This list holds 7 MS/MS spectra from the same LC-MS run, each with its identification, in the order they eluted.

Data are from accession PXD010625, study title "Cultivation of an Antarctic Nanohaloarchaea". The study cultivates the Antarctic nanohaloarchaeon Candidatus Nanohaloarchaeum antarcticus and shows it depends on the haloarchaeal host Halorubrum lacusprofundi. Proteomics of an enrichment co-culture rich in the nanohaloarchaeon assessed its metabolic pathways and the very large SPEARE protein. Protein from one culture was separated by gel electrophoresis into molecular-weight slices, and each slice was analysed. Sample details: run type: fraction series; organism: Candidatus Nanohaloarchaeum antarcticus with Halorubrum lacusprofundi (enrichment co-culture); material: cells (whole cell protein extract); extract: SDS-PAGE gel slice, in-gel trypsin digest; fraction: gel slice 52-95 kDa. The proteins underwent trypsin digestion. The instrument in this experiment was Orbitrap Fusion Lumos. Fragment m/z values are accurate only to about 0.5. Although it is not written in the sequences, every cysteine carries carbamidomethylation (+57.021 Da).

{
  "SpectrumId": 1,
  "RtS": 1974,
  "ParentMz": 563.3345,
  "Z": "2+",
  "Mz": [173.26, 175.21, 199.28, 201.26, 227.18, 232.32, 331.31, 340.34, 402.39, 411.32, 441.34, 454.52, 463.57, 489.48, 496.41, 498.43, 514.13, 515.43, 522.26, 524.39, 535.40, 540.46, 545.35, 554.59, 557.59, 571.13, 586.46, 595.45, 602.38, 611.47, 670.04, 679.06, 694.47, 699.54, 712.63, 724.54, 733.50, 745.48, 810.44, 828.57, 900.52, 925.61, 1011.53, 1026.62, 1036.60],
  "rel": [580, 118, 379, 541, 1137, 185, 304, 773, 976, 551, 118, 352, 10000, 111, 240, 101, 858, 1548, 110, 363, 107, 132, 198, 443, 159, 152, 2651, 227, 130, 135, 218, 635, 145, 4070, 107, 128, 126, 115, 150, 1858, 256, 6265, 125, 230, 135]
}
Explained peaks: {"175.21": "y(1)+ +R", "331.31": "y(3)+ +VG", "402.39": "y(4)+ +A", "515.43": "y(5)+ +L", "586.46": "y(6)+ +A", "699.54": "y(7)+ +L", "828.57": "y(8)+ +E", "925.61": "y(9)+ +P", "463.57": "y(9)++", "1026.62": "y(10)+ +T", "514.13": "y(10)++", "201.26": "b(2)+ +VT", "611.47": "b(6)+", "724.54": "b(7)+ +L", "454.52": "y(9)-H2O++", "173.26": "a(2)+", "554.59": "precursor-H2O++"}
First choice: VTPELALAVGR
ID confidence: 99%
Other contenders: -
Chemical formula: C50H88N14O15
Explained intensity: 81%
Order not shown by the fragments: V9-G10

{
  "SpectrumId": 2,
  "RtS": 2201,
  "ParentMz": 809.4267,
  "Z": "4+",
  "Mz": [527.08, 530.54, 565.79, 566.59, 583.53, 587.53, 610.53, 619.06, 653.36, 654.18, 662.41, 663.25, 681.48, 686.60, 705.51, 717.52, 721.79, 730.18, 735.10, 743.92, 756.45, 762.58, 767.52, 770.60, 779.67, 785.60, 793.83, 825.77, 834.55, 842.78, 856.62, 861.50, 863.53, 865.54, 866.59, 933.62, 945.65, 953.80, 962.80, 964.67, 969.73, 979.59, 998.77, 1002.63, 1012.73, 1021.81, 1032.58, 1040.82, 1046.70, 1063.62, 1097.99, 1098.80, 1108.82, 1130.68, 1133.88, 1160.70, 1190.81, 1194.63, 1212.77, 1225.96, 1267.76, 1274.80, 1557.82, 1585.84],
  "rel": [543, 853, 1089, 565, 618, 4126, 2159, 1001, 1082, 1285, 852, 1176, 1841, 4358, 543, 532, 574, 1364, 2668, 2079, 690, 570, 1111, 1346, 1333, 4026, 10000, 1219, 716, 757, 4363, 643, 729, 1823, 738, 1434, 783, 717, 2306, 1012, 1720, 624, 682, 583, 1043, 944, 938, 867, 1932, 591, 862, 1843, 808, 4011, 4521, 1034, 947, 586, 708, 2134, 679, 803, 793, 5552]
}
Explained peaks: {"530.54": "y(5)+", "587.53": "y(6)+ +G", "686.60": "y(7)+ +V", "785.60": "y(8)+ +V", "856.62": "y(9)+ +A", "969.73": "y(10)+ +L", "1212.77": "y(13)+ +GDA", "825.77": "y(18)++", "527.08": "b(10)++", "583.53": "b(11)++ +L", "619.06": "b(12)++ +A", "662.41": "b(13)++ +S", "743.92": "b(14)++ +Y", "1585.84": "b(15)+ +V", "962.80": "b(19)++", "1097.99": "b(22)++ +VGD", "1133.88": "b(23)++ +A", "1225.96": "b(25)++ +LA", "767.52": "y(8)-H2O+", "953.80": "b(19)-H2O++", "793.83": "b(24)+++ or b(15)++", "1040.82": "y(11)+ or b(21)++"}
First choice: VDIATGRDHSLASYVPPSGVGDALAVVGNAAVR
ID confidence: 99%
Other contenders: -
Chemical formula: C140H228N42O46
Explained intensity: 54%
Order not shown by the fragments: V1-S10, P16-G19, G21-D22, N29-R33

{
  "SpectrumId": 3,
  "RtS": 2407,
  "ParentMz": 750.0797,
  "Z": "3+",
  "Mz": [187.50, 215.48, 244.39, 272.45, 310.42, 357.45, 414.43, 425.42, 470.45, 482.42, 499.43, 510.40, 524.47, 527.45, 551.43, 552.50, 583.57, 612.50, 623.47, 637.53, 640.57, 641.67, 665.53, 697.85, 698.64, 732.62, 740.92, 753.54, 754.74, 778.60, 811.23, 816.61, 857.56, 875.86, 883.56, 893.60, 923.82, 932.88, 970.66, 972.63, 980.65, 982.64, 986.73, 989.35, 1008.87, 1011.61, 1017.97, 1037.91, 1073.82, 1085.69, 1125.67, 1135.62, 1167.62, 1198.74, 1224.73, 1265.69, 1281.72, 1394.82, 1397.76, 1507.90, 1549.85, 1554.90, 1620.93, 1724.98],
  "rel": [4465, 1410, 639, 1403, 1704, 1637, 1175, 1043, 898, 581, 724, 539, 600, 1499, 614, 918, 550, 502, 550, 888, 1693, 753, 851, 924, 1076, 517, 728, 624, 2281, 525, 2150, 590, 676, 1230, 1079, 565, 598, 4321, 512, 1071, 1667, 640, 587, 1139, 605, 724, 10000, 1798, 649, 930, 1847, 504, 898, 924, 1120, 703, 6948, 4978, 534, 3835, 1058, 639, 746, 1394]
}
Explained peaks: {"425.42": "y(3)+ +DYK", "524.47": "y(4)+ +V", "637.53": "y(5)+ +L", "883.56": "y(7)+ +MD", "1011.61": "y(8)+ +K", "1125.67": "y(9)+ +N", "1224.73": "y(10)+ +V", "1281.72": "y(11)+ +G", "1394.82": "y(12)+ +I", "697.85": "y(12)++", "1507.90": "y(13)+ +I", "754.74": "y(13)++", "1620.93": "y(14)+ +I", "811.23": "y(14)++", "875.86": "y(15)++ +E", "932.88": "y(16)++ +N", "989.35": "y(17)++ +I", "1017.97": "y(18)++ +G", "499.43": "b(5)+", "1724.98": "b(16)+", "923.82": "y(16)-H2O++", "1008.87": "y(18)-H2O++", "482.42": "b(5)-NH3+", "244.39": "a(3)+", "310.42": "y(2)+ or y(5)-H2O++"}
First choice: TLGINEIIIGVNKMDLVDYK
ID confidence: 99%
Other contenders: -
Chemical formula: C101H170N24O31S
Explained intensity: 58%
Order not shown by the fragments: T1-L2, M14-D15, D18-K20

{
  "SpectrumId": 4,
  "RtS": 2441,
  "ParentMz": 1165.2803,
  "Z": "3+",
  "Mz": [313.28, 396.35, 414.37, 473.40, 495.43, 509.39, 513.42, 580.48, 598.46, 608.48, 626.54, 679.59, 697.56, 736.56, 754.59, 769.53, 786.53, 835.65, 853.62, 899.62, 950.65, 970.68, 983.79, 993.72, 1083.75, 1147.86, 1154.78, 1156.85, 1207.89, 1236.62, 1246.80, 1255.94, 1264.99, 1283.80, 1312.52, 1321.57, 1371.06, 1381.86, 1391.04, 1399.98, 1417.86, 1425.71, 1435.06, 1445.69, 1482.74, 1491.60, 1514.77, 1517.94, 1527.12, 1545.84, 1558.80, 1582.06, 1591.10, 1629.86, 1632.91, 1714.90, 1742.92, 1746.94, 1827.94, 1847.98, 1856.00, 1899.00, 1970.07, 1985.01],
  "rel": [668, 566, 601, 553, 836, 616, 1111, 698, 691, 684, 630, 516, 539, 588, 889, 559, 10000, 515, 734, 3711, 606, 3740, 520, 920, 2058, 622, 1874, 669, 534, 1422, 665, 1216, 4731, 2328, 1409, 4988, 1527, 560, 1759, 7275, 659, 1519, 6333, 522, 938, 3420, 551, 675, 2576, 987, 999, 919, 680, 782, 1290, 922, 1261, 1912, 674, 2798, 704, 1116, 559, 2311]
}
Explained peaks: {"473.40": "y(4)+", "786.53": "y(7)+ +PSE", "899.62": "y(8)+ +L", "970.68": "y(9)+ +A", "1083.75": "y(10)+ +L", "1154.78": "y(11)+ +A", "1283.80": "y(12)+ +E", "1545.84": "y(14)+ +FD", "1632.91": "y(15)+ +S", "1746.94": "y(16)+ +N", "1847.98": "y(17)+ +T", "1985.01": "y(18)+ +H", "1207.89": "y(22)++", "1264.99": "y(24)++ +GG", "1321.57": "y(25)++ +L", "1371.06": "y(26)++ +V", "1435.06": "y(28)++ +AG", "1491.60": "y(29)++ +L", "1527.12": "y(30)++ +A", "1591.10": "y(31)++ +Q", "513.42": "b(5)+", "626.54": "b(6)+ +L", "697.56": "b(7)+ +A", "754.59": "b(8)+ +G", "853.62": "b(9)+ +V", "769.53": "y(7)-NH3+", "1381.86": "y(13)-NH3+", "1255.94": "y(24)-H2O++", "1312.52": "y(25)-H2O++", "1517.94": "y(30)-H2O++", "1582.06": "y(31)-H2O++", "495.43": "b(5)-H2O+", "608.48": "b(6)-H2O+", "679.59": "b(7)-H2O+", "736.56": "b(8)-H2O+", "835.65": "b(9)-H2O+", "414.37": "a(4)+", "598.46": "a(6)+"}
First choice: VTIQALAGVLGGTQSLHTNSFDEALALPSEQAVR
ID confidence: 99%
Other contenders: -
Chemical formula: C152H249N43O51
Explained intensity: 72%
Order not shown by the fragments: V1-I3, T13-L16, F21-D22, P28-E30, Q31-R34

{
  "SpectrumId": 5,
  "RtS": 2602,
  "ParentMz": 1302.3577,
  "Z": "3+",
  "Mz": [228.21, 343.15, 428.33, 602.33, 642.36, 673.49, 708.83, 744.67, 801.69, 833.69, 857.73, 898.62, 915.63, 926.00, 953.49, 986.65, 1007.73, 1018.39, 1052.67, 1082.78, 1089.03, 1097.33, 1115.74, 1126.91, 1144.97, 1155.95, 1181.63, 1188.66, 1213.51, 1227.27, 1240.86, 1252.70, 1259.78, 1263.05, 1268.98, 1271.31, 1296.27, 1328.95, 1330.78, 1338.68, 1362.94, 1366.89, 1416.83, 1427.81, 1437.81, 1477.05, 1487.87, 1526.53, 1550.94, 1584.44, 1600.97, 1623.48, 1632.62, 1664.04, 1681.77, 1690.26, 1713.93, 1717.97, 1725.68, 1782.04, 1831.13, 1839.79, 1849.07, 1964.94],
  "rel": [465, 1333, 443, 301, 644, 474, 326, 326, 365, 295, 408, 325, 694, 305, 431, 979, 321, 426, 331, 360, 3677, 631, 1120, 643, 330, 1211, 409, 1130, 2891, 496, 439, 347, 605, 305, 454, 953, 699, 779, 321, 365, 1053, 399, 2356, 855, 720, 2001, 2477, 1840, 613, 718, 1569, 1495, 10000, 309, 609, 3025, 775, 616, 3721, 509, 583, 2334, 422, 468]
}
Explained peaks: {"602.33": "y(6)+", "673.49": "y(7)+ +A", "801.69": "y(8)+ +K", "915.63": "y(9)+ +N", "986.65": "y(10)+ +A", "1115.74": "y(11)+ +E", "1416.83": "y(14)+ +SDV", "1487.87": "y(15)+ +A", "744.67": "y(15)++", "1600.97": "y(16)+ +L", "1713.93": "y(17)+ +I", "857.73": "y(17)++", "1155.95": "y(22)++", "1213.51": "y(23)++ +D", "1362.94": "y(26)++ +AID", "1477.05": "y(28)++ +VE", "1526.53": "y(29)++ +V", "1632.62": "y(31)++ +PD", "1089.03": "y(31)+++", "1690.26": "y(32)++ +D", "1725.68": "y(33)++ +A", "1782.04": "y(34)++ +I", "1188.66": "y(34)+++", "1839.79": "y(35)++ +D", "228.21": "b(2)+ +VQ", "343.15": "b(3)+ +D", "642.36": "b(6)+ +IAD", "953.49": "b(9)+ +PDV", "1052.67": "b(10)+ +V", "1181.63": "b(11)+ +E", "1252.70": "b(12)+ +A", "898.62": "y(9)-NH3+", "1623.48": "y(31)-H2O++", "428.33": "a(4)+"}
First choice: VQDIADPDVVEAIDDRDIVLILASDVEANKAAVSAVR
ID confidence: 99%
Other contenders: -
Chemical formula: C168H282N46O60
Explained intensity: 77%
Order not shown by the fragments: V1-Q2, P7-D8, I13-D14, R16-L20, S24-V26, A32-R37

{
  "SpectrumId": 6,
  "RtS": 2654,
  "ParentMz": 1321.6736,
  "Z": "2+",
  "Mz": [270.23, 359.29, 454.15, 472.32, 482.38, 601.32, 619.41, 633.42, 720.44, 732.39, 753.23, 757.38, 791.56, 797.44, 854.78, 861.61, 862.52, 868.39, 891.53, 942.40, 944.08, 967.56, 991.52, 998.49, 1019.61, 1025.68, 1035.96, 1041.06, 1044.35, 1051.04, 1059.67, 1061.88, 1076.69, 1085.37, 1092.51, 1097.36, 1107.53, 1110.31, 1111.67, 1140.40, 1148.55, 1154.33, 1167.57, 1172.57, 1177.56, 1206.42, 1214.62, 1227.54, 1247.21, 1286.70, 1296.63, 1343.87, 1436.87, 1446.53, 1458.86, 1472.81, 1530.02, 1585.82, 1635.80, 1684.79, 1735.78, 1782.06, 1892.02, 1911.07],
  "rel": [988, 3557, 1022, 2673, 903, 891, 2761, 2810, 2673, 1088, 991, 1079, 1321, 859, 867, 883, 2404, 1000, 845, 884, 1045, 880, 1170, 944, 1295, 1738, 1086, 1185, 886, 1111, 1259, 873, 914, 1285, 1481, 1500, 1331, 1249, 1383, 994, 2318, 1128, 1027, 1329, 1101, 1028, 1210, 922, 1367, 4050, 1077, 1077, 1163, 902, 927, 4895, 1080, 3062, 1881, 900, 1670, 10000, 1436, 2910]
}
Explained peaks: {"633.42": "y(5)+", "720.44": "y(6)+ +S", "791.56": "y(7)+ +A", "862.52": "y(8)+ +A", "1025.68": "y(9)+ +Y", "1172.57": "y(10)+ +F", "1286.70": "y(12)+ +GG", "1472.81": "y(14)+ +GE", "1585.82": "y(15)+ +L", "1684.79": "y(16)+ +V", "1782.06": "y(17)+ +P", "891.53": "y(17)++", "1911.07": "y(18)+ +E", "359.29": "b(4)+", "472.32": "b(5)+ +I", "619.41": "b(6)+ +F", "732.39": "b(7)+ +I", "861.61": "b(8)+ +E", "270.23": "b(3)-H2O+", "601.32": "b(6)-H2O+"}
First choice: DTAAIFIEPVLGEGGFYAASPEFLK
ID confidence: 99%
Other contenders: -
Chemical formula: C125H184N26O37
Explained intensity: 50%
Order not shown by the fragments: D1-A4, G12-E13, P21-K25

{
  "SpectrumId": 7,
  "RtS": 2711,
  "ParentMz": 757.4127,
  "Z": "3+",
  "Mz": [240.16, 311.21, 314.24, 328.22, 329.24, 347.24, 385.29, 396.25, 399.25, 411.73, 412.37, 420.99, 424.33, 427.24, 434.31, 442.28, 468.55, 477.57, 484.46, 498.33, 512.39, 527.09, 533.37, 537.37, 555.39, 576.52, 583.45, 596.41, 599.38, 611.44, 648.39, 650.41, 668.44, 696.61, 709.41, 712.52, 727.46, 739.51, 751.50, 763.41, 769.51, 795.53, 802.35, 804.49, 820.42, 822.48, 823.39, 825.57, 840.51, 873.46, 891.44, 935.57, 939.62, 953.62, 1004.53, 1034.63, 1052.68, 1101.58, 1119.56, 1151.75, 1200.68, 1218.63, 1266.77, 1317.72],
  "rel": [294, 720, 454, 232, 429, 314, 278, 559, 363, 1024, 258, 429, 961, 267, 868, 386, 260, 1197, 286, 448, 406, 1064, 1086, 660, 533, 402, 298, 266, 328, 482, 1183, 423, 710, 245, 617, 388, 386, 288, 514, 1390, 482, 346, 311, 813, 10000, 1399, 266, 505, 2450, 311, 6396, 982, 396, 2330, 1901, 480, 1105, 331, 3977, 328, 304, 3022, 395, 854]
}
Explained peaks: {"347.24": "y(3)+ +TAR", "434.31": "y(4)+ +S", "533.37": "y(5)+ +V", "648.39": "y(6)+ +D", "763.41": "y(7)+ +D", "820.42": "y(8)+ +G", "891.44": "y(9)+ +A", "1004.53": "y(10)+ +L", "1119.56": "y(11)+ +D", "1218.63": "y(12)+ +V", "1317.72": "y(13)+ +V", "442.28": "b(4)+", "555.39": "b(5)+ +L", "668.44": "b(6)+ +L", "769.51": "b(7)+ +T", "840.51": "b(8)+ +A", "953.62": "b(9)+ +L", "477.57": "b(9)++", "1052.68": "b(10)+ +V", "527.09": "b(10)++", "1151.75": "b(11)+ +V", "576.52": "b(11)++", "1266.77": "b(12)+ +D", "873.46": "y(9)-H2O+", "1101.58": "y(11)-H2O+", "1200.68": "y(12)-H2O+", "240.16": "b(2)-H2O+", "311.21": "b(3)-H2O+", "424.33": "b(4)-H2O+", "537.37": "b(5)-H2O+", "822.48": "b(8)-H2O+", "935.57": "b(9)-H2O+", "1034.63": "b(10)-H2O+", "823.39": "b(8)-H2O+ M+1"}
First choice: EQAILLTALVVDLAGDDVSTAR
ID confidence: 99%
Other contenders: -
Chemical formula: C98H168N26O35
Explained intensity: 80%
Order not shown by the fragments: E1-I4, T20-R22